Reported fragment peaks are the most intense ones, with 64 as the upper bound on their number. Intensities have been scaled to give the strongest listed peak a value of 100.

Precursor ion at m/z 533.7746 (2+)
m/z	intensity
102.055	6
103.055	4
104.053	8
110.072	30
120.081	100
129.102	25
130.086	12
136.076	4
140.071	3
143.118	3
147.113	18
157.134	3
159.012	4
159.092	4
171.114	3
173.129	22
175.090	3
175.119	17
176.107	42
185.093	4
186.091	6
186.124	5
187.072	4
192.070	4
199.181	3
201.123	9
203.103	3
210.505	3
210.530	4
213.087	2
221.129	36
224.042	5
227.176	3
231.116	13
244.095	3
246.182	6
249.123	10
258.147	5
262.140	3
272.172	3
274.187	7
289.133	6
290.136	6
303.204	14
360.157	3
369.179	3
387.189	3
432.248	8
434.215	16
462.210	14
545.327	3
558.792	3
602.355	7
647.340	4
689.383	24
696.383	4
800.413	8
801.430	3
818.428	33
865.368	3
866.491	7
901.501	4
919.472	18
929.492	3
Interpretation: FTESGLEGVK
Certainty: 0.99
Could also be: none
Modifications: none
Error: +0.4 ppm
Intensity explained: 56%
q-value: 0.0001
Protein: Uncharacterized protein YlbA (ylbA, O34743)
Protein positions: 4-13
Observed mass: 1065.535 Da
Order taken from the database: none
Peak assignments: 102.055 imm. E, 120.081 imm. F, 129.102 y1-H2O, 130.086 y1-NH3, 143.118 internal GL-CO, 147.113 y1, 171.114 internal GL, 187.072 internal EG, 221.129 a2, 231.116 b2-H2O, 246.182 y2, 249.123 b2, 258.147 internal SGL, 303.204 y3, 360.157 b3-H2O, 387.189 internal ESGL, 432.248 y4, 545.327 y5, 602.355 y6, 689.383 y7, 800.413 y8-H2O, 818.428 y8, 919.472 y9

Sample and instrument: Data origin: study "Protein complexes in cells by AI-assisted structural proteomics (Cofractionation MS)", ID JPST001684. Sample source (organism): Bacillus subtilis subsp. subtilis str. 168. Conditions of this sample: strain: 168. The sample was digested using trypsin. Instrument | Q Exactive.